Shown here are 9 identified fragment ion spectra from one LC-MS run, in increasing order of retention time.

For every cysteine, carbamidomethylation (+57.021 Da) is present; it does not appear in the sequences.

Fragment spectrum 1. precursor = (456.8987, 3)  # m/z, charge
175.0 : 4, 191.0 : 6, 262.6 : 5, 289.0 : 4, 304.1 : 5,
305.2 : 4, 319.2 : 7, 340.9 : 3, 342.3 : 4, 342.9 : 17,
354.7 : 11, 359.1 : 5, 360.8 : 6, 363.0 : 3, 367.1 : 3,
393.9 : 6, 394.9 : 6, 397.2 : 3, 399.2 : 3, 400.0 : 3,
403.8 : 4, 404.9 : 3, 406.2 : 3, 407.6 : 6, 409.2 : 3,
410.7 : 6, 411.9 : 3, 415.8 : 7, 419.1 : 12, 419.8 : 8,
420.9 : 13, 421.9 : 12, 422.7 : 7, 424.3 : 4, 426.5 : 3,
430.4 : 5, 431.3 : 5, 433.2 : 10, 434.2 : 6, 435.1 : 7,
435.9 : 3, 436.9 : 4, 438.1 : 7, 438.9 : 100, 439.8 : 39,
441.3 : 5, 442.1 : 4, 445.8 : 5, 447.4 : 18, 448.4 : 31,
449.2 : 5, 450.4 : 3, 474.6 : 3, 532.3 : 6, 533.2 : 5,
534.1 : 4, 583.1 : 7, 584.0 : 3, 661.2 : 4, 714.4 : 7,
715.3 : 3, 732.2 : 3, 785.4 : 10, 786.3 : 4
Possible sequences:
1. HRTEIAEVEER, probability 90%
Precursor mass error: -3.7 ppm
Explained intensity: 9%
Ion assignments: y1 175.0 | y2 304.1 | b6++ 354.7 | b7++ 419.1 | y3 433.2 | y4 532.3

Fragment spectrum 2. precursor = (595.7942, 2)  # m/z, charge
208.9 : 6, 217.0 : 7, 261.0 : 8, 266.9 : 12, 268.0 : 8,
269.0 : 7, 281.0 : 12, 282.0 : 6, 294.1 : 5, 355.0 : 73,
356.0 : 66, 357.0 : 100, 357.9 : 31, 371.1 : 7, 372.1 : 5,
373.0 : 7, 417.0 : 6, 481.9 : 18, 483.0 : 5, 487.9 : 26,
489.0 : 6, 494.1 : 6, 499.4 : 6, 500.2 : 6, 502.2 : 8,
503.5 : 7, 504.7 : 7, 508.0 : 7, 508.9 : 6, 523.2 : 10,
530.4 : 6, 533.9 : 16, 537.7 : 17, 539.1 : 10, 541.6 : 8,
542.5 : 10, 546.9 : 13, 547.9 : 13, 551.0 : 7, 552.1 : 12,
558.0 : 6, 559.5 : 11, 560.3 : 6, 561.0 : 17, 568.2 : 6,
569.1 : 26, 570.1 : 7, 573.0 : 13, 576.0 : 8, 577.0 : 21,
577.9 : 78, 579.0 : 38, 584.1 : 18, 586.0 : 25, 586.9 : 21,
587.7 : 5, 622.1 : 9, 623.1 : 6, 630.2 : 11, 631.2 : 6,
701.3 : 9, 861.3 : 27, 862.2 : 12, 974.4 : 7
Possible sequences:
1. SEICAGAQLNK, probability 99%
Precursor mass error: -1.9 ppm
Explained intensity: 30%
Ion assignments: b2 217.0 | y2 261.0 | y3-NH3 357.0 | y3-NH3 13C 357.9 | y9++ 487.9 | y4 502.2 | y10++ 552.1 | b5 561.0 | y5 573.0 | y6 630.2 | y6 13C 631.2 | y7 701.3 | y8 861.3 | y8 13C 862.2 | y9 974.4

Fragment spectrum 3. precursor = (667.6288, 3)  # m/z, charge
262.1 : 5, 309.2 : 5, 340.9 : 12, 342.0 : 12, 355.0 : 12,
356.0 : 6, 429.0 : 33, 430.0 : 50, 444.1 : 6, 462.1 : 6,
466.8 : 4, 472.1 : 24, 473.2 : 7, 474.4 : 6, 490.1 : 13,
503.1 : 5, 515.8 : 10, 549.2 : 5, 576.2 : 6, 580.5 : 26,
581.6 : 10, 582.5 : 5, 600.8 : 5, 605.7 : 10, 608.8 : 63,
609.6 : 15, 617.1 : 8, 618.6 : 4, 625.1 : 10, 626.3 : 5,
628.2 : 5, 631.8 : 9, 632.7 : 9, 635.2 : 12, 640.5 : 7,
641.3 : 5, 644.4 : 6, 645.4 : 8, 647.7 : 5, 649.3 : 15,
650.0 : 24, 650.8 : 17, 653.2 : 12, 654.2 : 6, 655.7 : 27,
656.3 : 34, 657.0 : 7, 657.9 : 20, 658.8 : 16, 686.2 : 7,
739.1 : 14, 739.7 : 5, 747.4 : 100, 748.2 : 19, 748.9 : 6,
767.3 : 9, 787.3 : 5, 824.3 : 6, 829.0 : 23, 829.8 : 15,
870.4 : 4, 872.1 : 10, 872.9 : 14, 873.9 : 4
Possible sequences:
1. EGASYYNGPGGYVHGTESR, probability 99%
Precursor mass error: -0.7 ppm
Explained intensity: 33%
Ion assignments: y2 262.1 | y10+++ 355.0 | y5 549.2 | y11++ 580.5 | y12++ or b12++ 608.8 | b13-H2O++ 649.3 | b6-H2O 653.2 | b6-H2O 13C 654.2 | y14++ 747.4 | b7-H2O or y7-H2O 767.3 | b8-H2O 824.3 | y15++ 829.0 | b17++ 870.4

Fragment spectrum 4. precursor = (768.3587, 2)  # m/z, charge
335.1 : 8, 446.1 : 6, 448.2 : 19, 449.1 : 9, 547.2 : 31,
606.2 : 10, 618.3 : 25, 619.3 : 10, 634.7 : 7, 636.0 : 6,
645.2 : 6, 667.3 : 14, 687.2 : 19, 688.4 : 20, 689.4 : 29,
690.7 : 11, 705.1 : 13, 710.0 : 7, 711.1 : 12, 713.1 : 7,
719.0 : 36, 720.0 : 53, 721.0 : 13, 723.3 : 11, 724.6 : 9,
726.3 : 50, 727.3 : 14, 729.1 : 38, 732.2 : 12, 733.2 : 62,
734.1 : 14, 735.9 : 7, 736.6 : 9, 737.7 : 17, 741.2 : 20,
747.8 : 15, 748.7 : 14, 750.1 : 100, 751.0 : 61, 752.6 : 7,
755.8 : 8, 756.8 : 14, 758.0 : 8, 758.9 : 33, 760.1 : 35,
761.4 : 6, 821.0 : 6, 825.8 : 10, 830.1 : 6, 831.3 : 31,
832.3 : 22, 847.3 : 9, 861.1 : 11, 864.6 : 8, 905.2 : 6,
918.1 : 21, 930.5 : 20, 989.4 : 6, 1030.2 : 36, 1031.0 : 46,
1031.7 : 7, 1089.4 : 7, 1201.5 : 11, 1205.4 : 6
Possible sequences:
1. MAENCVAAAAVICR, probability 99%
Precursor mass error: -1.7 ppm
Explained intensity: 25%
Ion assignments: y2 335.1 | b4 446.1 | y3 448.2 | y4 547.2 | b5 606.2 | y5 618.3 | y5 13C 619.3 | y12++ 667.3 | b6-H2O 687.2 | y6 689.4 | b6 705.1 | prec-H2O++ 758.9 | b8-NH3 830.1 | y8 831.3 | b8 847.3 | y9 930.5 | b10 989.4 | b12 1201.5

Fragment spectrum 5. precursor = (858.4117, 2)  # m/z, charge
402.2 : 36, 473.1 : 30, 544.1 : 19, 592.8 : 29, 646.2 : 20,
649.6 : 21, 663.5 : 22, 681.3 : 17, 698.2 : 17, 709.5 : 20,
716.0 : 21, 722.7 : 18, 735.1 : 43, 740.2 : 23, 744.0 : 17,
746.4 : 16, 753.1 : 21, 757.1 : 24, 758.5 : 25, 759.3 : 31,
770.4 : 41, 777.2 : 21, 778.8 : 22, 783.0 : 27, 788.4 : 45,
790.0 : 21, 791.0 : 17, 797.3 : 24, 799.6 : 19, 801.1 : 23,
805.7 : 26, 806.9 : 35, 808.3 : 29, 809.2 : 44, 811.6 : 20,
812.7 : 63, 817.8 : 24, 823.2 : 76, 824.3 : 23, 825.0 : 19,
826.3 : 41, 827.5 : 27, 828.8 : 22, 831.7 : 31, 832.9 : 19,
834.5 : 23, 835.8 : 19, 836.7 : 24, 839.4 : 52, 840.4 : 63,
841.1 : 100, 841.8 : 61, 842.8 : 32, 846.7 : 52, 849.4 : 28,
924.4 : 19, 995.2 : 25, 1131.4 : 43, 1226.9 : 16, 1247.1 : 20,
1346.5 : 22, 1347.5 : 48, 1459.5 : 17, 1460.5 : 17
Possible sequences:
1. NAAITNCYYTAAINR, probability 90%
Precursor mass error: -0.5 ppm
Explained intensity: 13%
Ion assignments: y3 402.2 | y4 473.1 | y5 544.1 | y7 808.3 | prec-H2O++ 849.4 | y9 1131.4 | y11 1346.5 | y12 1459.5 | y12 13C 1460.5

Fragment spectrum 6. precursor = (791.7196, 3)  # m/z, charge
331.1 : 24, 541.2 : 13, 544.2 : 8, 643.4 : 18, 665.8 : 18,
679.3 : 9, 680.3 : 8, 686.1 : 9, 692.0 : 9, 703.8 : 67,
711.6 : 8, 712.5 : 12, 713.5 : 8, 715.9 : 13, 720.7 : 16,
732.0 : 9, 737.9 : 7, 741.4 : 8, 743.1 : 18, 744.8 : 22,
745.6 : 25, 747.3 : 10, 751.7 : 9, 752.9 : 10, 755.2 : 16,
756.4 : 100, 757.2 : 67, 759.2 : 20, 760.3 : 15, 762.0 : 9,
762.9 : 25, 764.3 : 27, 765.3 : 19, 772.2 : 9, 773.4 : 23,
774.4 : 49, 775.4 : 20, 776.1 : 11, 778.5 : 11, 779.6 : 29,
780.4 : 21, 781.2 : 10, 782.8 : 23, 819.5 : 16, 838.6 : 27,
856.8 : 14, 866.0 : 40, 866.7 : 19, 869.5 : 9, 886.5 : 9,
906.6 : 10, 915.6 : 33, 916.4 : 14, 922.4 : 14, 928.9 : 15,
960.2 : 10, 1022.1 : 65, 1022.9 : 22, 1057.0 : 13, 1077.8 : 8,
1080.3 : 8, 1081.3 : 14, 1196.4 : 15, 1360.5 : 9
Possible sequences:
1. [Gln->pyro-Glu]-QGTFHSQQALDYGTNVVGGVSPK, probability 90%
Precursor mass error: -1.1 ppm
Explained intensity: 29%
Ion assignments: y3 331.1 | b10++ 541.2 | y6 544.2 | y7 643.4 | y14++ 703.8 | a7 741.4 | b14++ 759.2 | y9-H2O 838.6 | b16++ 866.0 | b17-H2O++ 906.6 | b17++ 915.6 | b20++ 1022.1 | b10 1081.3 | b11 1196.4

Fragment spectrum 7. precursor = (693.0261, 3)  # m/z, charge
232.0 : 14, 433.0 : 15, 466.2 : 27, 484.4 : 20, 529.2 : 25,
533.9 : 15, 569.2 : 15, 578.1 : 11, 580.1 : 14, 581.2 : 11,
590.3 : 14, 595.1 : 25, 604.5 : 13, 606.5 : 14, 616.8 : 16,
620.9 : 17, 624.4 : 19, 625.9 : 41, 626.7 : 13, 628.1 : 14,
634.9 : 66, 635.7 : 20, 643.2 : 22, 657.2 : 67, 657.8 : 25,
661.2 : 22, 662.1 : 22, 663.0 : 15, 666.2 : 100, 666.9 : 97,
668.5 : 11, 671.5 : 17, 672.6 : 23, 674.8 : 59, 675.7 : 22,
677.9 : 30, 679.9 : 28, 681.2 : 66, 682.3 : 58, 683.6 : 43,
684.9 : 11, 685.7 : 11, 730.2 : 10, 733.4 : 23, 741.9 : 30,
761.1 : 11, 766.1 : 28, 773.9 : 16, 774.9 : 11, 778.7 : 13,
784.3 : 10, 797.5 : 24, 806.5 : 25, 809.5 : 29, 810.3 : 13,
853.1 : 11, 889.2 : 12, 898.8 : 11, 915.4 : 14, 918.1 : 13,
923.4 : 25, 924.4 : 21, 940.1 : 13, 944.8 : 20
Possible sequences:
1. GRPVQDGGSLTSILTEYAGR, probability 90%
Precursor mass error: -1.7 ppm
Explained intensity: 20%
Ion assignments: y2 232.0 | y4 466.2 | b10++ 484.4 | b12++ or y5-NH3 578.1 | y5 595.1 | b13-H2O++ 625.9 | b13++ 634.9 | b15++ 741.9 | b16++ 806.5 | y7 809.5 | b18++ or y18-H2O++ 923.4

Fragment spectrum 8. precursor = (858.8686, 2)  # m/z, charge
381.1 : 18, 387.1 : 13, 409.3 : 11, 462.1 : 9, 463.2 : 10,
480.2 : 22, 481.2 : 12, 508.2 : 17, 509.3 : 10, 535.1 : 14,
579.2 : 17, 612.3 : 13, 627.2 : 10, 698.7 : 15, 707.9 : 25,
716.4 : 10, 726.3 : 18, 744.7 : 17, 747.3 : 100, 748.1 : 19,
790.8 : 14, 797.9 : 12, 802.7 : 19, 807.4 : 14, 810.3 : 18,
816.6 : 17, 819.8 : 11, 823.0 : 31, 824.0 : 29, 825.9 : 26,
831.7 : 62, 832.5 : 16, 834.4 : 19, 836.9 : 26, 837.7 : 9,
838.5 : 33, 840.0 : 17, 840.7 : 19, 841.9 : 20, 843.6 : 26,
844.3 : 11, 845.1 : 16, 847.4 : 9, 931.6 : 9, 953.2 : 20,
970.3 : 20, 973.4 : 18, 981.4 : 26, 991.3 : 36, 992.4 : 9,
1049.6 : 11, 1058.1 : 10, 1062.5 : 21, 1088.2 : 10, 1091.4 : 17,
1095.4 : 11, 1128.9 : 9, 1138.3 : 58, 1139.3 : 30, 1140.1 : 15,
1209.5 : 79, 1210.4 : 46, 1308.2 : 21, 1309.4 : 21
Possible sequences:
1. GFGFVAFEDPDCAER, probability 90%
Precursor mass error: -1.4 ppm
Explained intensity: 39%
Ion assignments: a4 381.1 | b4 409.3 | a5 480.2 | b5 508.2 | y4 535.1 | b6 579.2 | b7 726.3 | y6 747.3 | y6 13C 748.1 | y7-H2O 844.3 | b9 970.3 | y8 991.3 | y8 13C 992.4 | y9 1138.3 | y9 13C 1139.3 | y10 1209.5 | y10 13C 1210.4

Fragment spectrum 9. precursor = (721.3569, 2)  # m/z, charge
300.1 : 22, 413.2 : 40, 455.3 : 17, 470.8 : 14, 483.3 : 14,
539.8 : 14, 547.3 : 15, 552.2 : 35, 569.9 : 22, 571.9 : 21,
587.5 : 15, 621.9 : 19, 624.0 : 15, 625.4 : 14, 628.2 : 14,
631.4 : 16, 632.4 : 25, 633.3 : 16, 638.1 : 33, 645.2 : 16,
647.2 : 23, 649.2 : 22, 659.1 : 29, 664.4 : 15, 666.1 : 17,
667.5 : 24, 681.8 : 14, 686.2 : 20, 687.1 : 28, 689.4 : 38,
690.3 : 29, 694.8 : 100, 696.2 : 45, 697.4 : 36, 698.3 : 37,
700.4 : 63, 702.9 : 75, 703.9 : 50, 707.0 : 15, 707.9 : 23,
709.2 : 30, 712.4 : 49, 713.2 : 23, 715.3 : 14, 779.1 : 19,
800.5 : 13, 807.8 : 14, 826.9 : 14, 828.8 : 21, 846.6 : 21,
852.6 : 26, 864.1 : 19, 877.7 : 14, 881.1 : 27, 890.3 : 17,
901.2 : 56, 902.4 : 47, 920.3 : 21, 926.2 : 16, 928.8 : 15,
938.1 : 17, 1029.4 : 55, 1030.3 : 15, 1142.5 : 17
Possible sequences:
1. ADIIQWYYDVR, probability 99%
Precursor mass error: -3.1 ppm
Explained intensity: 22%
Ion assignments: b3 300.1 | b4 413.2 | y4 552.2 | y8++ 571.9 | b6-H2O 709.2 | prec-H2O++ 712.4 | y5 715.3 | b7 890.3 | y6 901.2 | y7 1029.4 | y7 13C 1030.3 | y8 1142.5

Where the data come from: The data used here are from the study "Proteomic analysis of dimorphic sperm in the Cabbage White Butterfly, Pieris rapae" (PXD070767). Sample from Pieris rapae rapae. Sperm from ejaculatory duct separated by panning in PBS with protease inhibitor, pelleted; tryptic peptides on 50 cm PepMap C18, 240 min gradient, Orbitrap Fusion Lumos DDA positive mode, CID MS2; label-free quantification in Proteome Discoverer 2.4. Sample conditions: health: wild-caught adult male. Digestion: trypsin. How were the spectra acquired? On Orbitrap Fusion Lumos, using CID. Fragment m/z values are accurate only to about 0.5.